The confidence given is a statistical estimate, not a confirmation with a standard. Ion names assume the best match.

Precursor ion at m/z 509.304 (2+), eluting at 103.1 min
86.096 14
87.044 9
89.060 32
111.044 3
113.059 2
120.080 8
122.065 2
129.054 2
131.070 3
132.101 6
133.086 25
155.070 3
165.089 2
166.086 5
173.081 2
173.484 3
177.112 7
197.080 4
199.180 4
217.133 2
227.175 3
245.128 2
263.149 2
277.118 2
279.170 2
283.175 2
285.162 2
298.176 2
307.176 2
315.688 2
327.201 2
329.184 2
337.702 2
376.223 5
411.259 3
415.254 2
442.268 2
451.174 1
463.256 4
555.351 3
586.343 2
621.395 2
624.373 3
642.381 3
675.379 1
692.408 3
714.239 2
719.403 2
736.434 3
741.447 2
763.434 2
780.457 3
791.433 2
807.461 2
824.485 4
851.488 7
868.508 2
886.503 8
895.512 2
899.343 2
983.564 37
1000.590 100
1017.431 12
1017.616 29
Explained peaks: y1 132.101, y2 279.170, y3 376.223, y4 463.256, y8 791.433, b2 227.175, b6 555.351, b7 642.381, b9 886.503, b7-H2O 624.373, a2 199.180, Imm-L/I 86.096, Imm-F 120.080
Match: ILLSGASPFL [0.99]
PTMs: none | Theoretical neutral mass: 1016.5906 Da | Matched intensity: 16% | Precursor neutral mass: 1016.593 Da

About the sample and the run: The sample derives from Homo sapiens. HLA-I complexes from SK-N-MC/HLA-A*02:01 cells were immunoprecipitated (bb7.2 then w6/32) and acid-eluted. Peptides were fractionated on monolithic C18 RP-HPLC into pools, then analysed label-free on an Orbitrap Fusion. Experimental condition: run type: fraction series; strain: SK-N-MC expressing HLA-A*02:01; material: cells; health: Ewing sarcoma; treatment: untreated; extract: HLA class I peptides (bb7.2 immunoprecipitation); fraction: 6. Data were acquired on peptides that had not been treated with a protease. Measured on Orbitrap Fusion.